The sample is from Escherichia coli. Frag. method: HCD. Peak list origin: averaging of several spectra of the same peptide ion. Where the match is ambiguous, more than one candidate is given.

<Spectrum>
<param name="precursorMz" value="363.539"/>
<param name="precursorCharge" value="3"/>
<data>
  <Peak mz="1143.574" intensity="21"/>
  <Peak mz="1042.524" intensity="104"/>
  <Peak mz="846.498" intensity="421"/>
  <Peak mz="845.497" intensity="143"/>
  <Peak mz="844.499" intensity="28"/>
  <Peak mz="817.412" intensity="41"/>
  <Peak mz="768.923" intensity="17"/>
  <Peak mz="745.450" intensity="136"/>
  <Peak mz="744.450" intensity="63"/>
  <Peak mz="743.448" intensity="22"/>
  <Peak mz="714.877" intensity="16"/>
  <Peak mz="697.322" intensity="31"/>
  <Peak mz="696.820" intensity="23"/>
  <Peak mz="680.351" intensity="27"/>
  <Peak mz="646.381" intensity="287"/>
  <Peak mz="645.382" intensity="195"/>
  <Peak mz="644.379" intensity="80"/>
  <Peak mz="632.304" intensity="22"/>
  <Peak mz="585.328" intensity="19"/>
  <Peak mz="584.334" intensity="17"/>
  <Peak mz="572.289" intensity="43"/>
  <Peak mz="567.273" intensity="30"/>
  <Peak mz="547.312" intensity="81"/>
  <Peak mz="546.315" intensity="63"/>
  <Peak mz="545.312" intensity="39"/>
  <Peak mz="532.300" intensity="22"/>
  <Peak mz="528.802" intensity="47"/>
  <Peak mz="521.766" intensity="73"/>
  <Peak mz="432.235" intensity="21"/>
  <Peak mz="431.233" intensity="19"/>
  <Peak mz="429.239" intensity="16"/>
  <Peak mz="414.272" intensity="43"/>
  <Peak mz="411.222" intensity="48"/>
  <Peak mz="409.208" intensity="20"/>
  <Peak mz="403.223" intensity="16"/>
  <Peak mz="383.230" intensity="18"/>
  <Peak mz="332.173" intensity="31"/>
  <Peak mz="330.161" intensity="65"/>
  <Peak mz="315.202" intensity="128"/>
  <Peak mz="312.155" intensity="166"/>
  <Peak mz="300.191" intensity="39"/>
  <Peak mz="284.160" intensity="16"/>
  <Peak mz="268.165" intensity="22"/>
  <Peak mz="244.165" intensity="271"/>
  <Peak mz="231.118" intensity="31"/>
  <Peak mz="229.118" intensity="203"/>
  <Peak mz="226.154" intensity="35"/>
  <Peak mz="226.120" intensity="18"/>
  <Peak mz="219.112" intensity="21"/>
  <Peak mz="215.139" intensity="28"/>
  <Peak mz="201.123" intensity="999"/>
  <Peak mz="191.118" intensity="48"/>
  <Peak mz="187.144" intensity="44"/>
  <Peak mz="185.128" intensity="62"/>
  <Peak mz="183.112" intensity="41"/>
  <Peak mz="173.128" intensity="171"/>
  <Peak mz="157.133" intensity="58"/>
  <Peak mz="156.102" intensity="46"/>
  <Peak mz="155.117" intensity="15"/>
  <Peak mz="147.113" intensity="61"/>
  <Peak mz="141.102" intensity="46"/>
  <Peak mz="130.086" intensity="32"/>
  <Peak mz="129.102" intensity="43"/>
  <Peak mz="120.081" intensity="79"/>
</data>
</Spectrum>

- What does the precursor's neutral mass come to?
  1087.595 Da, obtained as 3 × (m/z − 1.00728).

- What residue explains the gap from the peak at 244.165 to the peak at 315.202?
  Taking the difference yields 71.037, in agreement with alanine (A), residue mass 71.037.

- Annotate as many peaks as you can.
  201.123: a2, 244.165: y2, 229.118: b2, 312.155: b3-H2O, 315.202: y3, 147.113: y1, 411.222: b4-H2O, 129.102: y1-H2O, 414.272: y4, 300.191: internal TVV, 226.154: y2-H2O, 130.086: y1-NH3, 268.165: internal VAP

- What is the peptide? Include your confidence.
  {"DITVVM[Oxidation]VAPK": 0.99}